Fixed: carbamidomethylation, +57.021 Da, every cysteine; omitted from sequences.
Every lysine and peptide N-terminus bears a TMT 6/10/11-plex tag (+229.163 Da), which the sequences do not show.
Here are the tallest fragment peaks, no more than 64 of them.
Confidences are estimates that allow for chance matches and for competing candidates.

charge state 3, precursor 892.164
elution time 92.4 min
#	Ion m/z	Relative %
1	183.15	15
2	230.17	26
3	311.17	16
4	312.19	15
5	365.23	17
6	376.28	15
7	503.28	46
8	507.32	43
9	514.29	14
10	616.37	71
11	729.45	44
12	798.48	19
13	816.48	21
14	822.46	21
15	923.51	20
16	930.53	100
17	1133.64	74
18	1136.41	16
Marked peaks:
376.28: y1 +K
507.32: y2 +M
822.46: y5 +SEV
923.51: y6 +T
1133.64: y8 +PI
503.28: b2 +IC
616.37: b3 +I
729.45: b4 +I
816.48: b5 +S
930.53: b6 +N
798.48: b5-H2O
311.17: internal NPV
312.19: internal TIP
230.17: tag ion
Hits:
1) ICIISNPVNSTIPITSEVMK	99%
Chemical formula: C112[13C]8H206N26[15N]2O35S2 | Monoisotopic mass: 2673.4851 Da | Cleavages seen: 10 of 19 | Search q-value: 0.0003 | Source protein: Malate dehydrogenase (mdh2, Q7T334) | Taxon: Danio rerio | Precursor neutral mass: 2673.470 Da | Residues the ladder does not order: I1-C2, P7-I12, P13-I14, S16-V18

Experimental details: Sample source (organism): Danio rerio. Sample details: material: testis; time: 21 days exposure. Digested with trypsin. Data were collected on Q Exactive.